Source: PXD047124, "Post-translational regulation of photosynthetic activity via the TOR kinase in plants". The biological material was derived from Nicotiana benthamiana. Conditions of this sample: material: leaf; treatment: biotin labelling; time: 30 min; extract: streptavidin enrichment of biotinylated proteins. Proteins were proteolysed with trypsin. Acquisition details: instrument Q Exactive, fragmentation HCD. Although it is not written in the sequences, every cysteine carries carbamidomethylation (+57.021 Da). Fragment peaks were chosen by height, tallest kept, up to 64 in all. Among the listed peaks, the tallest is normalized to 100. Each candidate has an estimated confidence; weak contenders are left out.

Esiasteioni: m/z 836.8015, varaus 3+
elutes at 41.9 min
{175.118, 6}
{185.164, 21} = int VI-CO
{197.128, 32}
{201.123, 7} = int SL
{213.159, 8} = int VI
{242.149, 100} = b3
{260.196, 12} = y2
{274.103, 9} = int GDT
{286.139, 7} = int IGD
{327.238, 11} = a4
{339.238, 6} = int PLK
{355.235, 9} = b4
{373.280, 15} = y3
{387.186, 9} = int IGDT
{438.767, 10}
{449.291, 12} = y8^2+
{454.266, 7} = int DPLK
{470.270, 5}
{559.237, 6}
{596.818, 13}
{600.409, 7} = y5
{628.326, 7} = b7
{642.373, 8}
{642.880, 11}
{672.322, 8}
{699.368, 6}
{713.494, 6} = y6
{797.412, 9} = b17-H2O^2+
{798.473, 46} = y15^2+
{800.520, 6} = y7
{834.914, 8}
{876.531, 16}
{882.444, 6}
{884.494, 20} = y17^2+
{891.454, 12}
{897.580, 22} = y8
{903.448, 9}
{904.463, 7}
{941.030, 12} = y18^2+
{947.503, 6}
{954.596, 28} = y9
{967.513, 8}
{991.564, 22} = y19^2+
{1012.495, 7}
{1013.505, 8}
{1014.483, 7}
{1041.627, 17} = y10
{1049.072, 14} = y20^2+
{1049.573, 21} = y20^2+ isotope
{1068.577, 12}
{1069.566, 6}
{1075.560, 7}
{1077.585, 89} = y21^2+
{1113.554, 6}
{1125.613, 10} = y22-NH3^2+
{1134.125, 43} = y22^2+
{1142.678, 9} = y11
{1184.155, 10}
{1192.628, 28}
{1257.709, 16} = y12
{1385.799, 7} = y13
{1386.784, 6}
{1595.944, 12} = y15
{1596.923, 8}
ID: AAVIGDTIGDPLKDTSGPSLNILIK (confidence 99%)
Chemical formula: C111H190N28O37; Intensity explained: 70%